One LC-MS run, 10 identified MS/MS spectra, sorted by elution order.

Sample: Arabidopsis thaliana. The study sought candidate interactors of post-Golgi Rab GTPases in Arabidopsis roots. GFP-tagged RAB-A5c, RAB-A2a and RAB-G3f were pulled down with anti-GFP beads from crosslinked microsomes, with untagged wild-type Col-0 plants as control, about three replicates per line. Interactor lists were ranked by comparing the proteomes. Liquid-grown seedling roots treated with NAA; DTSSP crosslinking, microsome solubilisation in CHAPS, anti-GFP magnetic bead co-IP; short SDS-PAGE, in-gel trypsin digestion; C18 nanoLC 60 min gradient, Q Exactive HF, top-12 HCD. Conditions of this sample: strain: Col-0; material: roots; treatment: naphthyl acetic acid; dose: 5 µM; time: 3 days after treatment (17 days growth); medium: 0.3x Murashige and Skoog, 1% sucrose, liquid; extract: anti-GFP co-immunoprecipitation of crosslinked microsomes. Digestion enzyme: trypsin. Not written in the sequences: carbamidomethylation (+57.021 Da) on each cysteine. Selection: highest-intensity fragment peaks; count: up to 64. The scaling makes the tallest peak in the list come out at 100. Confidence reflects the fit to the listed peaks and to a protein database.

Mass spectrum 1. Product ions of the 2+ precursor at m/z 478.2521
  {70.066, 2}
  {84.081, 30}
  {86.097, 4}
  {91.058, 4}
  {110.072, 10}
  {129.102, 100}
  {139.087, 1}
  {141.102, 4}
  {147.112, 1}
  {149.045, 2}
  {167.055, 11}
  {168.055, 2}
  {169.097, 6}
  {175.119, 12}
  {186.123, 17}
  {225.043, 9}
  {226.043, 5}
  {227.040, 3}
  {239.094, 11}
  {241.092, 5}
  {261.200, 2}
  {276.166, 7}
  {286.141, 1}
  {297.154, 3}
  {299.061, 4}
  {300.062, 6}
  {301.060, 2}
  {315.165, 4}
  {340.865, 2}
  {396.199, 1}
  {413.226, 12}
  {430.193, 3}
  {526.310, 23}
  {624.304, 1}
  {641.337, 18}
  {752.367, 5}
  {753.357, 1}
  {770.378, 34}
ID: GKEDIHTR
How sure: 99%
Modifications: none
Calculated monoisotopic mass: 954.4883 Da
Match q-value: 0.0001
Residues the ladder does not order: G1-K2
Interpreted peaks: 84.081 is imm K-NH3; 86.097 is imm L/I; 110.072 is imm H; 169.097 is b(2)-NH3; 175.119 is y(1); 186.123 is b(2); 276.166 is y(2); 297.154 is b(3)-H2O; 315.165 is b(3); 396.199 is y(3)-NH3; 413.226 is y(3); 430.193 is b(4); 526.310 is y(4); 624.304 is y(5)-NH3; 641.337 is y(5); 752.367 is y(6)-H2O; 753.357 is y(6)-NH3; 770.378 is y(6)

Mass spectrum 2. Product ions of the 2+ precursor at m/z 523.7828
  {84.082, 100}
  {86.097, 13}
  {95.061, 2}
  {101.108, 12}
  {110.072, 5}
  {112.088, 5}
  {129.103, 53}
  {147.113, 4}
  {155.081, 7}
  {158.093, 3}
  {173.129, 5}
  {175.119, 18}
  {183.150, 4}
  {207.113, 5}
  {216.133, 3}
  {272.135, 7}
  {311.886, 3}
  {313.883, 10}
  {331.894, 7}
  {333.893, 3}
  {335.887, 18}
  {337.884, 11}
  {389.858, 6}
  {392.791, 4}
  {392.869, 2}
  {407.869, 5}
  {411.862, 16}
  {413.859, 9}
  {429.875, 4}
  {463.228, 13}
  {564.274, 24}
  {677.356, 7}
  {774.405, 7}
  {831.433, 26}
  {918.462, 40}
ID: KSGPITGGSSR
How sure: 99%
Modifications: none
Calculated monoisotopic mass: 1045.5516 Da
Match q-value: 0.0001
Protein: (thale cress) hypothetical protein (AXX17_At1g73560, A0A178WI32)
Residues the ladder does not order: G7-S10
Interpreted peaks: 84.082 is imm K-NH3; 86.097 is imm L/I; 101.108 is a(1); 112.088 is imm R-NH3; 158.093 is y(1)-NH3; 175.119 is y(1); 216.133 is b(2); 463.228 is y(5); 564.274 is y(6); 677.356 is y(7); 774.405 is y(8); 831.433 is y(9); 918.462 is y(10)

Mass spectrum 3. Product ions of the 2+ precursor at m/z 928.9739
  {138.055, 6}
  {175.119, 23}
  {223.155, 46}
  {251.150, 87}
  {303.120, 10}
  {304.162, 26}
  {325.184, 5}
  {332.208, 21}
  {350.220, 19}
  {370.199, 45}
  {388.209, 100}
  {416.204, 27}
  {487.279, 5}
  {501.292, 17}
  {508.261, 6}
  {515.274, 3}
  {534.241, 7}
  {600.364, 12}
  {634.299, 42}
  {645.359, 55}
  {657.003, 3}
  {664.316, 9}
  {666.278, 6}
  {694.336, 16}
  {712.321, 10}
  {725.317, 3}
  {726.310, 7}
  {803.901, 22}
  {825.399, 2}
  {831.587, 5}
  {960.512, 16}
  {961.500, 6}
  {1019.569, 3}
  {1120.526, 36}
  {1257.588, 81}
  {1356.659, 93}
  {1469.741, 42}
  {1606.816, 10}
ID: LHHIVHCSLDVIEER
How sure: 99%
Modifications: only the fixed ones
Calculated monoisotopic mass: 1855.9363 Da
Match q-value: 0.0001
Residues the ladder does not order: L1-H2, C7-D10, V11-E13
Interpreted peaks: 175.119 is y(1); 223.155 is a(2); 251.150 is b(2); 304.162 is y(2); 350.220 is int. HIV; 370.199 is b(3)-H2O; 388.209 is b(3); 487.279 is int. HHIV; 501.292 is b(4); 600.364 is b(5); 645.359 is y(5); 803.901 is y(13)(2+); 1120.526 is y(9); 1257.588 is y(10); 1356.659 is y(11); 1469.741 is y(12); 1606.816 is y(13)

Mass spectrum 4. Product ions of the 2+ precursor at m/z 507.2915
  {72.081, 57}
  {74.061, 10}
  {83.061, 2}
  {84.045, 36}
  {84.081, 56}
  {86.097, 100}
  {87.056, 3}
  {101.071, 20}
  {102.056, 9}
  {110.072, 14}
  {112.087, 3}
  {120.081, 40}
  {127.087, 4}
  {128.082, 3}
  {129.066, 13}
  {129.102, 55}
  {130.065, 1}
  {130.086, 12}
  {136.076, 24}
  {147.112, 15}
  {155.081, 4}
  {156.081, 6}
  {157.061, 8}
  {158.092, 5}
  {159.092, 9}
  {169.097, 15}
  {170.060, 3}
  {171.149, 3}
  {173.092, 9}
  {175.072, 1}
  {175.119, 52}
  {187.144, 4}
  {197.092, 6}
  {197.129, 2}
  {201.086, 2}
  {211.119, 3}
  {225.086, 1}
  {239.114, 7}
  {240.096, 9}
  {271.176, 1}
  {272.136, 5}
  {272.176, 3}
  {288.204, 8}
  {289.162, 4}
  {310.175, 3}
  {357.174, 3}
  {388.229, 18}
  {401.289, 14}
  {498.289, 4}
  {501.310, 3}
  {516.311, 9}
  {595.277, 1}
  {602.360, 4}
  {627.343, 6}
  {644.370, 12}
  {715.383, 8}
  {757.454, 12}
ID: QQLQDIIR
How sure: 99%
Modifications: none
Calculated monoisotopic mass: 1012.5665 Da
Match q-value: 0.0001
Residues the ladder does not order: none
Interpreted peaks: 84.045 is imm Q-NH3; 86.097 is imm L/I; 101.071 is a(1); 112.087 is imm R-NH3; 158.092 is y(1)-NH3; 175.119 is y(1); 239.114 is b(2)-H2O; 240.096 is b(2)-NH3; 271.176 is y(2)-NH3; 288.204 is y(2); 357.174 is int. LQD; 401.289 is y(3); 498.289 is precursor-H2O(2+); 516.311 is y(4); 595.277 is b(5)-H2O; 627.343 is y(5)-NH3; 644.370 is y(5); 757.454 is y(6)

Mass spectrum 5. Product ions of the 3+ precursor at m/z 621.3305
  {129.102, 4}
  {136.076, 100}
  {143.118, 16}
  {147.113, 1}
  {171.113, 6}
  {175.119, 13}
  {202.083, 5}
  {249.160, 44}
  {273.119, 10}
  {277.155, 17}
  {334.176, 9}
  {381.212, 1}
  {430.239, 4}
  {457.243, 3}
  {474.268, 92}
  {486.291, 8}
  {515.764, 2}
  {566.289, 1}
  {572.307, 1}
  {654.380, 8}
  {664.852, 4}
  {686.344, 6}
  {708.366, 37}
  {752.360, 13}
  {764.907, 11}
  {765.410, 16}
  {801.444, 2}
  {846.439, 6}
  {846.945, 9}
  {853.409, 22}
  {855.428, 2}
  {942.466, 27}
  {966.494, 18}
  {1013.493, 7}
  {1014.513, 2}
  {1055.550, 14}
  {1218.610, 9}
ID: GLYISNAISTRPDPTTR
How sure: 99%
Modifications: none
Calculated monoisotopic mass: 1860.9694 Da
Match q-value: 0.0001
Residues the ladder does not order: G1-L2, N6-A7, S9-R11, P12-D13, P14-T16
Interpreted peaks: 136.076 is imm Y; 143.118 is a(2); 171.113 is b(2); 175.119 is y(1); 202.083 is int. SN; 249.160 is int. LY-CO; 273.119 is int. SNA; 277.155 is int. LY; 334.176 is b(3); 457.243 is y(4)-NH3; 474.268 is y(4); 515.764 is y(9)(2+); 572.307 is y(10)(2+); 664.852 is y(12)(2+); 686.344 is y(6); 708.366 is y(13)(2+); 764.907 is y(14)(2+); 765.410 is y(14)(2+) 13C; 846.439 is y(15)(2+); 846.945 is y(15)(2+) 13C; 1013.493 is y(9)-NH3

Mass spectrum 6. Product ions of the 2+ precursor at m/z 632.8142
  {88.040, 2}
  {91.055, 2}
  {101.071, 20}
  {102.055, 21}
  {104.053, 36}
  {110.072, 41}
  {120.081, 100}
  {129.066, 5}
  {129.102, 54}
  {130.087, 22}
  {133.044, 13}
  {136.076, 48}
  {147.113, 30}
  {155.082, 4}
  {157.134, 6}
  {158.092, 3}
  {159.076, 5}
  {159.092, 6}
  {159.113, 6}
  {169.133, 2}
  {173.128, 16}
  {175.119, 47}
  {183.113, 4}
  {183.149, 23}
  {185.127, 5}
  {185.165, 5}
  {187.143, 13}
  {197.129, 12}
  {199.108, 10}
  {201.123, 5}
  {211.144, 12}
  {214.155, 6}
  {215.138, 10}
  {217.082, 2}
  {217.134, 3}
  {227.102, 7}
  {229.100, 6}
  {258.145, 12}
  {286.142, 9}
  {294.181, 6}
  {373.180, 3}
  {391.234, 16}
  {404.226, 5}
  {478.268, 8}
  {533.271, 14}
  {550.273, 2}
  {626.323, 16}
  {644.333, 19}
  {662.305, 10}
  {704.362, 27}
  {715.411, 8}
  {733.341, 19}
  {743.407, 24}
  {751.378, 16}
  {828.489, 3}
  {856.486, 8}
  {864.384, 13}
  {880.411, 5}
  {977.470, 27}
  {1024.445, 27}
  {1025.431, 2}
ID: DGLFQPESPFK
How sure: 98%
Modifications: none
Calculated monoisotopic mass: 1263.6136 Da
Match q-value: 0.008
Residues the ladder does not order: D1-L3, F4-Q5, P6-E7
Interpreted peaks: 88.040 is a(1); 101.071 is imm Q; 102.055 is imm E; 120.081 is imm F; 129.102 is y(1)-H2O; 130.087 is y(1)-NH3; 147.113 is y(1); 258.145 is a(3); 286.142 is b(3); 294.181 is y(2); 391.234 is y(3); 478.268 is y(4); 704.362 is y(6)

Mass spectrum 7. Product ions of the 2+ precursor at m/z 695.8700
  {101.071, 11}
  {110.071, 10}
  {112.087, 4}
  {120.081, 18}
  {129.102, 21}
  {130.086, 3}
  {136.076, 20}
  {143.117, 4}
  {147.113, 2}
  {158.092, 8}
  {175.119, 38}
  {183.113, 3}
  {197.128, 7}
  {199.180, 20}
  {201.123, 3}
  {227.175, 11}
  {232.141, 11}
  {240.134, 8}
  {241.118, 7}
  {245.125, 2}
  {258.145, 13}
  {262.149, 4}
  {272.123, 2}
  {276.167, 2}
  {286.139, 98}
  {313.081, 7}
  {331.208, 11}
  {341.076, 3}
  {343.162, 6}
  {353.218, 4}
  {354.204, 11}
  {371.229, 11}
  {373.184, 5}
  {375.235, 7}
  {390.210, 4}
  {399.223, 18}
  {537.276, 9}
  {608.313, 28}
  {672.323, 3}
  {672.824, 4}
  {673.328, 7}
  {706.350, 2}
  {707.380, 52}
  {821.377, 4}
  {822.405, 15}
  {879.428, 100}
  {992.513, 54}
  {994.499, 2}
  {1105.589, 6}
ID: GDLLLGDVAFQSR
How sure: 99%
Modifications: none
Calculated monoisotopic mass: 1389.7252 Da
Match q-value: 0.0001
Residues the ladder does not order: G1-L3
Interpreted peaks: 101.071 is imm Q; 112.087 is imm R-NH3; 120.081 is imm F; 158.092 is y(1)-NH3; 175.119 is y(1); 199.180 is int. LL-CO; 227.175 is int. LL; 245.125 is y(2)-NH3; 258.145 is a(3); 262.149 is y(2); 272.123 is int. GDV; 286.139 is b(3); 343.162 is int. GDVA; 371.229 is a(4); 373.184 is y(3)-NH3; 390.210 is y(3); 399.223 is b(4); 537.276 is y(4); 608.313 is y(5); 707.380 is y(6); 822.405 is y(7); 879.428 is y(8); 992.513 is y(9); 1105.589 is y(10)

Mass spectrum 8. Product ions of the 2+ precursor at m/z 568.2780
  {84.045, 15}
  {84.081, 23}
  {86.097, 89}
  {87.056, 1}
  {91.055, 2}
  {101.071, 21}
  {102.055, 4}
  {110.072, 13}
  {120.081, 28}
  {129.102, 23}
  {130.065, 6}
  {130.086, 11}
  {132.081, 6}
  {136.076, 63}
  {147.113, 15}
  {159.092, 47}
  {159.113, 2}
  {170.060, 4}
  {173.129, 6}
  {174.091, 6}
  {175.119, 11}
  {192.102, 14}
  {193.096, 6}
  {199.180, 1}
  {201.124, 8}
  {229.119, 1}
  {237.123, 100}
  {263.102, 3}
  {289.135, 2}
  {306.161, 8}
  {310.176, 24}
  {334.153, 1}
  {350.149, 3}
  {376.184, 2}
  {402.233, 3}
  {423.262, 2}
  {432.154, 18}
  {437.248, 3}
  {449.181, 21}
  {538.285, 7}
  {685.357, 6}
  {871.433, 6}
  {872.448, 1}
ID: TYWFDIYK
How sure: 99%
Modifications: none
Calculated monoisotopic mass: 1134.5386 Da
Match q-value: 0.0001
Residues the ladder does not order: T1-Y2
Interpreted peaks: 84.081 is imm K-NH3; 86.097 is imm L/I; 120.081 is imm F; 129.102 is y(1)-H2O; 130.086 is y(1)-NH3; 136.076 is imm Y; 147.113 is y(1); 159.092 is imm W; 201.124 is int. DI-CO; 229.119 is int. DI; 237.123 is a(2); 263.102 is int. FD; 306.161 is int. WF-CO; 310.176 is y(2); 334.153 is int. WF; 350.149 is int. YW; 376.184 is int. FDI; 423.262 is y(3); 449.181 is int. WFD; 538.285 is y(4); 685.357 is y(5); 871.433 is y(6)

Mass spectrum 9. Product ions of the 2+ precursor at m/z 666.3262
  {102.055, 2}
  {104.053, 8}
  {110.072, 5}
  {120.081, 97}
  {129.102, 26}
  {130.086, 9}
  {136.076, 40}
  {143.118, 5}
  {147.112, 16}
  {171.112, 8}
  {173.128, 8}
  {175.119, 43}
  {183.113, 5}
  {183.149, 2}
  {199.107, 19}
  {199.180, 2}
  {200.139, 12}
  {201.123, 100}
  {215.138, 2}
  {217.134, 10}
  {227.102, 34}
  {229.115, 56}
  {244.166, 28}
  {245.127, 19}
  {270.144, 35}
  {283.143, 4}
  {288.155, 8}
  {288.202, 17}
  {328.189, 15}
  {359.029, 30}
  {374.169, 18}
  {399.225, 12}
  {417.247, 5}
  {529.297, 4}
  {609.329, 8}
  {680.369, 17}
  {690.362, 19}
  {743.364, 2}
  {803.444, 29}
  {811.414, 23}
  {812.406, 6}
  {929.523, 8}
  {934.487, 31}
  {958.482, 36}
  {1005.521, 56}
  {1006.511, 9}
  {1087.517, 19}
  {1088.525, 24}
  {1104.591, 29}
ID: FPEFMASLFSR
How sure: 99%
Modifications: none
Calculated monoisotopic mass: 1330.6380 Da
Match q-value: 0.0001
Residues the ladder does not order: F1-P2, S7-S10
Interpreted peaks: 102.055 is imm E; 104.053 is imm M; 120.081 is imm F; 175.119 is y(1); 217.134 is a(2); 245.127 is b(2); 374.169 is b(3); 609.329 is y(5); 680.369 is y(6); 811.414 is y(7); 958.482 is y(8); 1087.517 is y(9); 1088.525 is y(9) 13C

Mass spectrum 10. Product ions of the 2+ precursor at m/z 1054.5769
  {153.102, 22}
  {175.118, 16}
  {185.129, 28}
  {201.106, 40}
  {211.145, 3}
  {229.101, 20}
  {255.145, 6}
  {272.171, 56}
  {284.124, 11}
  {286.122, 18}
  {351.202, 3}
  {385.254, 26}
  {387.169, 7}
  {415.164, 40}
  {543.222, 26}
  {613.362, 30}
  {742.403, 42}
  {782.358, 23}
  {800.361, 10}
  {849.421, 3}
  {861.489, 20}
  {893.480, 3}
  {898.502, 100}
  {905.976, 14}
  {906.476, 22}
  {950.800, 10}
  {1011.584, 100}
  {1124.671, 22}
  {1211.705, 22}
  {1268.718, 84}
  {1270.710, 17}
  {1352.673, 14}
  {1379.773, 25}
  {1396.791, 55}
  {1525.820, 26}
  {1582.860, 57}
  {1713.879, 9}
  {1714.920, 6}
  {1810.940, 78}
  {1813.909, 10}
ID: IAIPMGEQGSILGVEVEIPR
How sure: 99%
Modifications: none
Calculated monoisotopic mass: 2107.1347 Da
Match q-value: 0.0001
Residues the ladder does not order: I1-A2, G13-V14, V16-E17
Interpreted peaks: 175.118 is y(1); 185.129 is b(2); 201.106 is int. PM-CO; 211.145 is int. IP; 229.101 is int. PM; 255.145 is y(2)-NH3; 272.171 is y(2); 286.122 is int. PMG; 385.254 is y(3); 415.164 is int. PMGE; 543.222 is int. PMGEQ; 613.362 is y(5); 742.403 is y(6); 898.502 is y(8); 905.976 is y(17)(2+); 906.476 is y(17)(2+) 13C; 1011.584 is y(9); 1124.671 is y(10); 1211.705 is y(11); 1268.718 is y(12); 1379.773 is y(13)-NH3; 1396.791 is y(13); 1525.820 is y(14); 1582.860 is y(15); 1713.879 is y(16); 1810.940 is y(17)